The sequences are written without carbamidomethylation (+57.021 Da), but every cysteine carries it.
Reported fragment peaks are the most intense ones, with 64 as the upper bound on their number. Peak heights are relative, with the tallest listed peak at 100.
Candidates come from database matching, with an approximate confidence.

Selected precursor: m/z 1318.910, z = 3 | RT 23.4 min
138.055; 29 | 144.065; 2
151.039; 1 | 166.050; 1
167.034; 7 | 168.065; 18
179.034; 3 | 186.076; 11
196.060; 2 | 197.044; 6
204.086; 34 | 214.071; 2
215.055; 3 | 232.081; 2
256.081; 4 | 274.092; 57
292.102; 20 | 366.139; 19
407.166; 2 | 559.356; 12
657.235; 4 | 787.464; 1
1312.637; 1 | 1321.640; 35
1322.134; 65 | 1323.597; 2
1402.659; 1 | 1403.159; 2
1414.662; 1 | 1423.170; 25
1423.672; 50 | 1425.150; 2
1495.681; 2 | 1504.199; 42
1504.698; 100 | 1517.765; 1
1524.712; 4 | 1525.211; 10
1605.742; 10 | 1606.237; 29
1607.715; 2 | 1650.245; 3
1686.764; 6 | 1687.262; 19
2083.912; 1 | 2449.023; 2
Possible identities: unidentified

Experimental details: The sample was prepared from Mus musculus. Conditions of this sample: strain: HEK293T (expression host); material: purified recombinant ADAMTSL2-Myc-6xHis protein. Proteolysis: chymotrypsin. Run on Q Exactive, fragmented with HCD.